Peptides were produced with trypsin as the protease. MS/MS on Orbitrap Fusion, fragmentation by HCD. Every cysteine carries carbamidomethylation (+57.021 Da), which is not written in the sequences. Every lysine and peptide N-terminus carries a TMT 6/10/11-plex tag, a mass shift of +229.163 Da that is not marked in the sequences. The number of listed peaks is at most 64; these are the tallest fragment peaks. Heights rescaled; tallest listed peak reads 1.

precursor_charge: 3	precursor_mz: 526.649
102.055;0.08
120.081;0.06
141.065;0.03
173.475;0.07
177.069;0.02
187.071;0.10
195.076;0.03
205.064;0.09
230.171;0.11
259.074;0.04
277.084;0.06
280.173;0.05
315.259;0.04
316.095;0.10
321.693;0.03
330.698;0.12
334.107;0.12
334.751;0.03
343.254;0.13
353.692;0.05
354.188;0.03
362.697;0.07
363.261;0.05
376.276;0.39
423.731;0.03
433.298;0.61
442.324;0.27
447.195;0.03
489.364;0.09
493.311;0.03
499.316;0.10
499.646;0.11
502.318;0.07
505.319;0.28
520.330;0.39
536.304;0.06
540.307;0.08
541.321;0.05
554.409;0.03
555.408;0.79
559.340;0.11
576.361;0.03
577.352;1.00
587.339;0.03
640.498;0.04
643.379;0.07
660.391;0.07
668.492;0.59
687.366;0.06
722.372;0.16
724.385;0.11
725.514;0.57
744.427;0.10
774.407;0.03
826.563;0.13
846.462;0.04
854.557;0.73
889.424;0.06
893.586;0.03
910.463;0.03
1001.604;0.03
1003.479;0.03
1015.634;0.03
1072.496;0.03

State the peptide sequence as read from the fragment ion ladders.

The 3+ precursor ion, m/z 526.649, has neutral mass 1576.925 Da.

Series: y; read from: C-terminus; start: water plus a proton (19.018):
y1 376.276: +357.258 = K(+229.16)
y2 433.298: +57.022 = G
y3 520.330: +87.032 = S
y4 577.352: +57.022 = G
y5 724.385: +147.033 = M(+15.99)
Going from the last y ion to the whole peptide (MH+): 853.55 = a gap (residues unknown)

b series, read from the N-terminus, starting from a proton (1.007):
b1 343.254: +342.247 = L/I with the terminal +229.16
b2 442.324: +99.070 = V
b3 555.408: +113.084 = L/I
b4 668.492: +113.084 = L/I
b5 725.514: +57.022 = G
b6 854.557: +129.043 = E

We match the spectrum to LVLLGEM[+15.9949]GSGK, calculated mass 1576.926 Da. These steps cannot tell L from I.

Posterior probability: 0.99
Peak annotations:
  376.28 y1+
  433.30 y2+
  520.33 y3+
  577.35 y4+
  724.39 y5+
  362.70 y5++
  343.25 b1+
  442.32 b2+
  555.41 b3+
  668.49 b4+
  725.51 b5+
  854.56 b6+
  502.32 y3-H2O+
  559.34 y4-H2O+
  280.17 y4-H2O++
  660.39 y5-CH4SO+
  330.70 y5-CH4SO++
  353.69 y5-H2O++
  354.19 y5-NH3++
  315.26 a1+
  640.50 a4+
  826.56 a6+
  505.32 parent-CH4SO+++
  177.07 internal-M[+15.9949]G-CO
  187.07 internal-GE
  205.06 internal-M[+15.9949]G
  259.07 internal-EM[+15.9949]-H2O
  277.08 internal-EM[+15.9949]
  316.10 internal-GEM[+15.9949]-H2O
  334.11 internal-GEM[+15.9949]
  447.20 internal-LGEM[+15.9949]
  102.06 immonium E
  230.17 cleaved tag